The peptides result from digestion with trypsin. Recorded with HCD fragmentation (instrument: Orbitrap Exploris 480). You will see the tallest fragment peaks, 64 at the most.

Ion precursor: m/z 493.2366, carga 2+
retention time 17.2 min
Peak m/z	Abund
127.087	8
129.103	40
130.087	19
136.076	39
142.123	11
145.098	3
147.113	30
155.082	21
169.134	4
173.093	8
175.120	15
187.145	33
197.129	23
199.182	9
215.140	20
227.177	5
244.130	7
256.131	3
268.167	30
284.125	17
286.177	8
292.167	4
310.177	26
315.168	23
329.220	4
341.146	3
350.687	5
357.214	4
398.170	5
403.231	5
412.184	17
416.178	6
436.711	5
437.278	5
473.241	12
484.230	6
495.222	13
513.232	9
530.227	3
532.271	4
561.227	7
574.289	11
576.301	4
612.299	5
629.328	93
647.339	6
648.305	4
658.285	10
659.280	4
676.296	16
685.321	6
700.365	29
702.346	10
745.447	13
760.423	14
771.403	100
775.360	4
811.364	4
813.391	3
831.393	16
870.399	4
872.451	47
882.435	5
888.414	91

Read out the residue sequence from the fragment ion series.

Converting the precursor at m/z 493.2366 (2+) to neutral mass gives 984.459 Da.

For the y series, read from the C-terminus and start from water plus a proton (19.018):
y1 147.113: +128.095 = K
y2 310.177: +163.064 = Y
y3 473.241: +163.064 = Y
y4 574.289: +101.048 = T
y5 702.346: +128.057 = Q
y6 831.393: +129.047 = E
y7 888.414: +57.021 = G
Difference between MH+ and the last y ion: 97.05 = P

b-ion series, N-terminus onward, starting at 1.007 (a proton):
b2 155.082: +154.075 = possibly G + P
b3 284.125: +129.043 = E
b4 412.184: +128.059 = Q
b5 513.232: +101.048 = T
b6 676.296: +163.064 = Y
From the end of the b ladder to the whole peptide (MH+, less water): 291.16 = possibly K + Y

Match: PGEQTYYK, calculated mass 984.455 Da.

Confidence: 0.99
Labelled peaks: 147.113 (y1); 310.177 (y2); 473.241 (y3); 574.289 (y4); 702.346 (y5); 831.393 (y6); 888.414 (y7); 155.082 (b2); 284.125 (b3); 412.184 (b4); 513.232 (b5); 676.296 (b6); 129.103 (y1-18); 130.087 (y1-17); 292.167 (y2-18); 685.321 (y5-17); 870.399 (y7-18); 495.222 (b5-18); 658.285 (b6-18); 127.087 (a2); 256.131 (a3); 648.305 (a6); 484.230 (parent-18^2); 416.178 (GEQT internal); 136.076 (Y immonium)